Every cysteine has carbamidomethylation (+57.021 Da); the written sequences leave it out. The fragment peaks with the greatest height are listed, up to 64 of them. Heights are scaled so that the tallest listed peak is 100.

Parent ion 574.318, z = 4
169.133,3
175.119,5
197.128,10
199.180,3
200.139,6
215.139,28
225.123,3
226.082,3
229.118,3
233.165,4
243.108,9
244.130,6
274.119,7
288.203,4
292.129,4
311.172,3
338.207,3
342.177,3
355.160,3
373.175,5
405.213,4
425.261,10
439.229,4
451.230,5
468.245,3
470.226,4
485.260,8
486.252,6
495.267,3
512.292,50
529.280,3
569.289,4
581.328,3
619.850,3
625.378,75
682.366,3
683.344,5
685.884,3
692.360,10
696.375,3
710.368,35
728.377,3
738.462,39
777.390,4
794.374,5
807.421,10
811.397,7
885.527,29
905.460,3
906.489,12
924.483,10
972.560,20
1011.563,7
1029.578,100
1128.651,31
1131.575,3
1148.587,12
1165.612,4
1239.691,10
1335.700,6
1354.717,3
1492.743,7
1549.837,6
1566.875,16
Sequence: unassigned
Precursor neutral mass: 2293.243 Da

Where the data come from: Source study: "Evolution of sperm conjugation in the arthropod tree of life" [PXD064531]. Sample conditions: organism: Cuerna striata; material: spermatostyles (pooled from several males); extract: SDS-PAGE gel slice, in-gel tryptic digest; fraction: gel slice 2. Protein cleavage by trypsin. Instrument used: Orbitrap Fusion Lumos.